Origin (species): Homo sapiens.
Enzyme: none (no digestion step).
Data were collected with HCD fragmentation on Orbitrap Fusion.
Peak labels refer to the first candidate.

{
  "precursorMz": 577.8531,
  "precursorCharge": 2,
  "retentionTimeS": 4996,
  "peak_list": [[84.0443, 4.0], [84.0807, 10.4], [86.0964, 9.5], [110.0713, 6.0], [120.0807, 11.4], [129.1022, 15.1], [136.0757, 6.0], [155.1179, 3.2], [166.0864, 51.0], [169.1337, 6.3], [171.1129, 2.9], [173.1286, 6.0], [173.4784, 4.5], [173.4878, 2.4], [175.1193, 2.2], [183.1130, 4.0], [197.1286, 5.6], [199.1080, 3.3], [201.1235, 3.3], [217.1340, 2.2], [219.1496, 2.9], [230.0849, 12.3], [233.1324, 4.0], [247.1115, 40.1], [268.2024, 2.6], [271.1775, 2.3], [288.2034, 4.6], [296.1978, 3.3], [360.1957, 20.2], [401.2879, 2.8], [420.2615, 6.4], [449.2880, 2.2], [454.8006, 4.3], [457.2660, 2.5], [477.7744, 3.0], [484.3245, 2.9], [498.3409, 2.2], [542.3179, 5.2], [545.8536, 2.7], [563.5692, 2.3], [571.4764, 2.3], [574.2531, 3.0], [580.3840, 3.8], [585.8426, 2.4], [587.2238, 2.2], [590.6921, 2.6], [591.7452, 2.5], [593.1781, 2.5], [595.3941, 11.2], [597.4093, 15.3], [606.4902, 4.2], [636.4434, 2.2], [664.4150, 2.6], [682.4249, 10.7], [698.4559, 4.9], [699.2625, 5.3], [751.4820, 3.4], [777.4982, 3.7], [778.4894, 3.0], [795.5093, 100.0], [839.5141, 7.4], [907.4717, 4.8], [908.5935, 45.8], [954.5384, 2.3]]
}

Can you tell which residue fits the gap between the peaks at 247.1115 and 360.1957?
That is a gap of 113.0842, so it matches leucine or isoleucine (L/I) (residue mass 113.0841).

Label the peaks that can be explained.
- imm L/I, 86.0964
- internal PV-CO, 169.1337
- internal PT-CO, 171.1129
- b2-CH4SO, 183.1130
- internal PV, 197.1286
- internal PT, 199.1080
- b2, 247.1115
- y2-NH3, 271.1775
- y2, 288.2034
- b3-CH4SO, 296.1978
- b3, 360.1957
- y3, 401.2879
- y8²⁺, 454.8006
- parent-CH4SO²⁺, 545.8536
- y5-NH3, 580.3840
- y5, 597.4093
- internal PTPVLR, 664.4150
- y6, 698.4559
- y7-H2O, 777.4982
- y7-NH3, 778.4894
- y7, 795.5093
- y8, 908.5935

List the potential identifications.
VM[Oxidation]LPTPVLRL
Assignment confidence: 0.99
Also possible: none in contention
Looks chimeric with: SLDPFPPRIL, charge 2, m/z 577.83; its peaks: b2 201.1235, y4 498.3409, y5 595.3941, y7 839.5141, y8 954.5384